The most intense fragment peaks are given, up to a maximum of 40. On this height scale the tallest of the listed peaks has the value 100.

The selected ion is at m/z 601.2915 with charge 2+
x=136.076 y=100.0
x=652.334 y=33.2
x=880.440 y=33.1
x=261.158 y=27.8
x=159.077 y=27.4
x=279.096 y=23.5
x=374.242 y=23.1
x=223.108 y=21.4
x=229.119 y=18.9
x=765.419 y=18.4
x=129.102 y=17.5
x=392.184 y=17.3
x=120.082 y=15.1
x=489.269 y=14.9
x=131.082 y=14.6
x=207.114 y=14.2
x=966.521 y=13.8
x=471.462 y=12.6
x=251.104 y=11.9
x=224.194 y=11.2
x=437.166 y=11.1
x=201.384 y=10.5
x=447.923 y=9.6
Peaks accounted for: 261.16 = y2 | 374.24 = y3 | 489.27 = y4 | 652.33 = y5 | 765.42 = y6 | 880.44 = y7 | 159.08 = b2 | 437.17 = b4 | 129.10 = y1-H2O | 131.08 = a2 | 223.11 = int SY-CO | 229.12 = int DI | 251.10 = int SY | 279.10 = int YD | 392.18 = int YDI | 136.08 = immonium Y
Rank 1: ASYDIYDLNK (99%)
Mods: none
Calculated monoisotopic mass: 1200.5663 Da
Precursor mass error: +1.8 ppm
Bond coverage: 7 of 9
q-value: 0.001
Protein match: Dipeptidyl peptidase 4 (DPP4, P27487)
Residues: 130-139
Neutral mass: 1200.568 Da

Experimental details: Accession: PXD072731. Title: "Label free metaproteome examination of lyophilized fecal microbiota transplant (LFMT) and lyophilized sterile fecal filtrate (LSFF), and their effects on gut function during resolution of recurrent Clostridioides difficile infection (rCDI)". Sample species: Homo sapiens. Digestion: trypsin. Spectra were acquired by HCD fragmentation; the instrument was Orbitrap Exploris 480.